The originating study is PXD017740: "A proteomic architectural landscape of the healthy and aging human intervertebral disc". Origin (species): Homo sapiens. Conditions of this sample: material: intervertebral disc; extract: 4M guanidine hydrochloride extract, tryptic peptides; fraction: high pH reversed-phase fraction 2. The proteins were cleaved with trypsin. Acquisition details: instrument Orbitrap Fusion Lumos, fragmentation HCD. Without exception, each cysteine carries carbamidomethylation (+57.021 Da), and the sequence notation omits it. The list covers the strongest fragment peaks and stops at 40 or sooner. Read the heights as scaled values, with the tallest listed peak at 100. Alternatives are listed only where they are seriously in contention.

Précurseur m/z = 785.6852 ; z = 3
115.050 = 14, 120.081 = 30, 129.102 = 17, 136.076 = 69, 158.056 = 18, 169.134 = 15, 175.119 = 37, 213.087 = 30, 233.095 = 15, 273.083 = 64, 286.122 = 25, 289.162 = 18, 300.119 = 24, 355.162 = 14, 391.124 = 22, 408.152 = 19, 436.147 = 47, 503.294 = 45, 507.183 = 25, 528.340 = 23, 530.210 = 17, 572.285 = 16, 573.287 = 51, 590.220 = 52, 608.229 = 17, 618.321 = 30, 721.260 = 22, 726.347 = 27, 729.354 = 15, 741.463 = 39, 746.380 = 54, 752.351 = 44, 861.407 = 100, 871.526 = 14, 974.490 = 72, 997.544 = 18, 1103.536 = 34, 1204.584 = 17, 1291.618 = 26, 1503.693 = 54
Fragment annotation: 136.076 = imm(Y), 158.056 = b1, 175.119 = y1, 213.087 = internal PD, 233.095 = internal TM, 273.083 = b2, 289.162 = y2, 300.119 = internal PDS, 408.152 = a3, 436.147 = b3, 503.294 = y4, 507.183 = b4, 530.210 = internal PDSTE, 590.220 = b5-H2O, 608.229 = b5, 618.321 = y5, 721.260 = b6-H2O, 729.354 = y6-NH3, 746.380 = y6, 752.351 = y13 2+, 861.407 = y7, 974.490 = y8, 1103.536 = y9, 1204.584 = y10, 1291.618 = y11, 1503.693 = y13
Rank 1: (+43.01)-NDYATMLPDSTEIDQDTINR
Match confidence: fairly high, 90%
PTMs: carbamylation on the N-terminus | Elemental formula: C96H151N27O40S | Monoisotopic mass: 2354.0332 Da | Precursor error: +0.2 ppm | Matched intensity: 75% | Bonds covered: 16 of 19 | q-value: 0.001 | Protein: Collagen alpha-2(VI) chain (COL6A2, P12110) | Position in protein: 214-233 | Organism: Homo sapiens